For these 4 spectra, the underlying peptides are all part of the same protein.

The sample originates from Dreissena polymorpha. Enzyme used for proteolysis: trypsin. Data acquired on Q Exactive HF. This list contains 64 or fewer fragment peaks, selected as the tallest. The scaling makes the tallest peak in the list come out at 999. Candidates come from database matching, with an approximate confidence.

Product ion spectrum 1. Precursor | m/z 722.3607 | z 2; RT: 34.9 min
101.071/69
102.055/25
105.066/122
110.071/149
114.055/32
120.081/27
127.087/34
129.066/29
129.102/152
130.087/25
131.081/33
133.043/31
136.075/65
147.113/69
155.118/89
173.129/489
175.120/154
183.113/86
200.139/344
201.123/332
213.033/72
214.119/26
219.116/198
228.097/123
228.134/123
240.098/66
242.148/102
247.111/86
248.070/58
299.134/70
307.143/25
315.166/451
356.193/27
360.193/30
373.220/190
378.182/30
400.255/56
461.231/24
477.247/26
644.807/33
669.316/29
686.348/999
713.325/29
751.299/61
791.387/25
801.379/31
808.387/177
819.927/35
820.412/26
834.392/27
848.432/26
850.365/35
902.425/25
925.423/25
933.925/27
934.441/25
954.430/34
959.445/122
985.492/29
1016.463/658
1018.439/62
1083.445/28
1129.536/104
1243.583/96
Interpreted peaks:
- y1, 175.12
- y3, 373.22
- y6, 686.35
- y7, 801.38
- y8, 902.43
- y9, 959.45
- y10, 1016.46
- y11, 1129.54
- y12, 1243.58
- b2, 201.12
- b3, 315.17
- y3-NH3, 356.19
- y6-NH3, 669.32
- b2-H2O, 183.11
- b10-NH3, 925.42
- a2, 173.13
- int NI-CO, 200.14
- int VN, 214.12
- int NI, 228.13
- imm(E), 102.06
Proposed sequence: TVNIGGTDPSEPTR (very strong, 99%)

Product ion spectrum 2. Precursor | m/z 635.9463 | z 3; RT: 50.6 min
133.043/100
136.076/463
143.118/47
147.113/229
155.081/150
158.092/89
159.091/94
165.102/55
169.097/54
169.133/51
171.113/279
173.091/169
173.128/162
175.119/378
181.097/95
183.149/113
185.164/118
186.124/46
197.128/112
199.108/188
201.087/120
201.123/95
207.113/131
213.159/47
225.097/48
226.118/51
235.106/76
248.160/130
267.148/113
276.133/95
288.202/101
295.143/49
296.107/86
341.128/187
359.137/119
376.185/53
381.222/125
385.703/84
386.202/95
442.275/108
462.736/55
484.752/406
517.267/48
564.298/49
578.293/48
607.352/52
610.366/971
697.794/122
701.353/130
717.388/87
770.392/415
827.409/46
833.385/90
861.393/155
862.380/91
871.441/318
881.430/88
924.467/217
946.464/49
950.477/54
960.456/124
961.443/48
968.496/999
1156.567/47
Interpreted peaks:
- y1, 147.11
- y2, 248.16
- y5, 564.30
- y6, 701.35
- y7, 861.39
- y8, 960.46
- b2, 201.09
- y11-NH3++, 697.79
- a2, 173.09
- imm(C(cam)), 133.04
- imm(Y), 136.08
Proposed sequence: EAFFQC[Carbamidomethyl]YVC[Carbamidomethyl]HNTTTK (very strong, 99%)

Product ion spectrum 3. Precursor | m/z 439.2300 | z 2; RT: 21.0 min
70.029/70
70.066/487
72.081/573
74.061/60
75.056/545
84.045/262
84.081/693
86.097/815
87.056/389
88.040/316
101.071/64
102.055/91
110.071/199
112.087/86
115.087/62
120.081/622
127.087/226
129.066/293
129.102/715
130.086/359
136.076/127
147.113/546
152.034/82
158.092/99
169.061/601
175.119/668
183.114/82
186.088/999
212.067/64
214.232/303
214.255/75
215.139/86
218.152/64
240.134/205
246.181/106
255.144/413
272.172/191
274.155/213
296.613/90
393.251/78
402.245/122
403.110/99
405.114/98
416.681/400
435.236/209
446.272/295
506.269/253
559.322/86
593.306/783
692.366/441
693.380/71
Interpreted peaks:
- y1, 175.12
- y2, 272.17
- y3, 435.24
- y4, 506.27
- y5, 593.31
- y6, 692.37
- b2, 186.09
- y2-NH3, 255.14
- b2-NH3, 169.06
- a2, 158.09
- imm(P), 70.07
- imm(V), 72.08
- imm(Q-NH3), 84.05
- imm(Q), 101.07
- imm(R-NH3), 112.09
- imm(Y), 136.08
Proposed sequence: GQVSAYPR (very strong, 99%)

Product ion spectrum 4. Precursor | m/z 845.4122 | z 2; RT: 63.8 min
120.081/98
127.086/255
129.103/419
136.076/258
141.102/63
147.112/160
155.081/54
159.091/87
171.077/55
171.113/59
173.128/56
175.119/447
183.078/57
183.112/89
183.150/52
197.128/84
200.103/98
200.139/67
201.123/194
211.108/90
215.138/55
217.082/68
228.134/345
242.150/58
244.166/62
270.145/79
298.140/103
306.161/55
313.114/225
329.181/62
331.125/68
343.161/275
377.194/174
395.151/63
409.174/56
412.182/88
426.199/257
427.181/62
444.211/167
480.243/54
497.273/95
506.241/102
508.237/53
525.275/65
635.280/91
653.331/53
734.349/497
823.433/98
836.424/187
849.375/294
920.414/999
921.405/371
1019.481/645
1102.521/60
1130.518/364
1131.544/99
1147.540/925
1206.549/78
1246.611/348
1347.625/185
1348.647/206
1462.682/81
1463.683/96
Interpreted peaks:
- y1, 175.12
- y2, 306.16
- y3, 377.19
- y4, 506.24
- y5, 635.28
- y6, 734.35
- y7, 849.38
- y8, 920.41
- y9, 1019.48
- y10, 1147.54
- y11, 1246.61
- y13, 1462.68
- b2, 228.13
- b3, 343.16
- b4, 444.21
- y10-NH3, 1130.52
- b2-NH3, 211.11
- b4-H2O, 426.20
- b4-NH3, 427.18
- b6-H2O, 653.33
- b8-H2O, 823.43
- a2, 200.14
- int VA, 171.11
- int TV-CO, 173.13
- int TV-H2O, 183.11
- int TV, 201.12
- int DT, 217.08
- int NDT-H2O, 313.11
- int TVQ, 329.18
- int NDT, 331.13
- y13 13C, 1463.68
Proposed sequence: LNDTVQVADVEEAMR (very strong, 99%)

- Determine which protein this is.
  DNA replication licensing factor MCM4 (DPMN_179820, A0A9D4EHU2).

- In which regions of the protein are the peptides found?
  TVNIGGTDPSEPTR (119-132), EAFFQCYVCHNTTTK (299-313), GQVSAYPR (724-731), LNDTVQVADVEEAMR (748-762).

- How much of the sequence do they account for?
  52/864 residues (6%).